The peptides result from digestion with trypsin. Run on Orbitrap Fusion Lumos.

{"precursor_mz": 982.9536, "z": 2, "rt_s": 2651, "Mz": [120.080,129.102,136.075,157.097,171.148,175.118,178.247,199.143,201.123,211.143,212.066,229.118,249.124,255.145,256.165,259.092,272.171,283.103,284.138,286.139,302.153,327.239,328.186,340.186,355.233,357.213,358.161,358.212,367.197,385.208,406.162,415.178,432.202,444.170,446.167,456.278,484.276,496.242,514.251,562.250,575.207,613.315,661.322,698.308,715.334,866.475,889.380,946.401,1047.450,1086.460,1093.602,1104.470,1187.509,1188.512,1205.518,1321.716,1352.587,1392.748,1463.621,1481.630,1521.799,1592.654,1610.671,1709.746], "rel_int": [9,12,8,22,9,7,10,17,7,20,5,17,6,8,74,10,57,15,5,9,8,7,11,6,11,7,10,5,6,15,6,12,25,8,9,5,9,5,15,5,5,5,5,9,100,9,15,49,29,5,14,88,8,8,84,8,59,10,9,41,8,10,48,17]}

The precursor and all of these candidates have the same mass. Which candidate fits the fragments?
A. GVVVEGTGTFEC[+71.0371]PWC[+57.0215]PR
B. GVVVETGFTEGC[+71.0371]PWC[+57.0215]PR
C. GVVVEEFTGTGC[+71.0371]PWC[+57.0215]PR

The answer is C, GVVVEEFTGTGC[+71.0371]PWC[+57.0215]PR.

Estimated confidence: 90%
Annotated peaks:
  120.080 imm(F)
  129.102 a2+
  157.097 b2+
  171.148 internal VV-CO
  175.118 y1+
  199.143 internal VV
  201.123 internal VE-CO
  229.118 internal VE
  249.124 internal FT
  255.145 y2-NH3+
  256.165 b3+
  259.092 internal EE
  272.171 y2+
  284.138 internal PW
  327.239 a4+
  328.186 internal VVE
  355.233 b4+
  358.161 internal VEE
  406.162 internal EEF
  415.178 y3-NH3+
  432.202 y3+
  444.170 internal PWC[+57.0215]
  456.278 a5+
  484.276 b5+
  613.315 b6+
  698.308 y5-NH3+
  715.334 y5+
  889.380 y6+
  946.401 y7+
  1047.450 y8+
  1086.460 y9-H2O+
  1104.470 y9+
  1187.509 y10-H2O+
  1188.512 y10-H2O+ iso1
  1205.518 y10+
  1352.587 y11+
  1463.621 y12-H2O+
  1481.630 y12+
  1592.654 y13-H2O+
  1610.671 y13+
  1709.746 y14+